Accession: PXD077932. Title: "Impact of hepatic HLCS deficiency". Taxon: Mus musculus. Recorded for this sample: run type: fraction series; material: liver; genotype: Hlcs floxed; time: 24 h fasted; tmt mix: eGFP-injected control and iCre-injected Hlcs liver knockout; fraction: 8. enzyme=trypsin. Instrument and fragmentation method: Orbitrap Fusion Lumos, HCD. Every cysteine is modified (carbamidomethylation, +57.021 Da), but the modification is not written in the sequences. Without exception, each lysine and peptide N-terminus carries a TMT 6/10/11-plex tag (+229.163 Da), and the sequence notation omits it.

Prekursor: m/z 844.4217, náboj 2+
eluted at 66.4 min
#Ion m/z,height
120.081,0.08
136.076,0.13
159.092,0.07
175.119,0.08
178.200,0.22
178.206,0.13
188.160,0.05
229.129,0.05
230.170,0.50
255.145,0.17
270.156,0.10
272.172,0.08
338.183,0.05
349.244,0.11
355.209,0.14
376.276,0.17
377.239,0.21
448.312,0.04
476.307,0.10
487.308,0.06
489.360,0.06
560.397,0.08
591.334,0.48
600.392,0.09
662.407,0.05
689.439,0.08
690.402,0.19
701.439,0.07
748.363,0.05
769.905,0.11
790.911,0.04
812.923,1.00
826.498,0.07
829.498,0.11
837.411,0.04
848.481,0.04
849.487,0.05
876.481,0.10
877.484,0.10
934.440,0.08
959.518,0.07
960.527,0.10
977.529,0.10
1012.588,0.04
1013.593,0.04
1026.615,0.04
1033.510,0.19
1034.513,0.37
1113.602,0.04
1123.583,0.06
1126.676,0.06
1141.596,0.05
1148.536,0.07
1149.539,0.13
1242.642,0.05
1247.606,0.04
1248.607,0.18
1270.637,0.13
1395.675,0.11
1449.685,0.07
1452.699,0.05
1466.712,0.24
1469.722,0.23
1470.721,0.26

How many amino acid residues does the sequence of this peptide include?
11 residues.

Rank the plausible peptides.
FVDVWTYEM(ox)PR
ID confidence: 99%

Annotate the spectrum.
175.12 [y1] | 272.17 [y2] | 377.24 [b1] | 476.31 [b2] | 591.33 [b3] | 690.40 [b4] | 876.48 [b5] | 977.53 [b6] | 255.15 [y2-NH3] | 355.21 [y3-CH4SO] | 748.36 [y6-CH4SO] | 934.44 [y7-CH4SO] | 1033.51 [y8-CH4SO] | 1148.54 [y9-CH4SO] | 1247.61 [y10-CH4SO] | 959.52 [b6-H2O] | 349.24 [a1] | 448.31 [a2] | 662.41 [a4] | 848.48 [a5] | 120.08 [immonium F] | 136.08 [immonium Y] | 159.09 [immonium W] | 230.17 [cleaved tag] | 877.48 [b5 13C]

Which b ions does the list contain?
b1, b2, b3, b4, b5 and b6.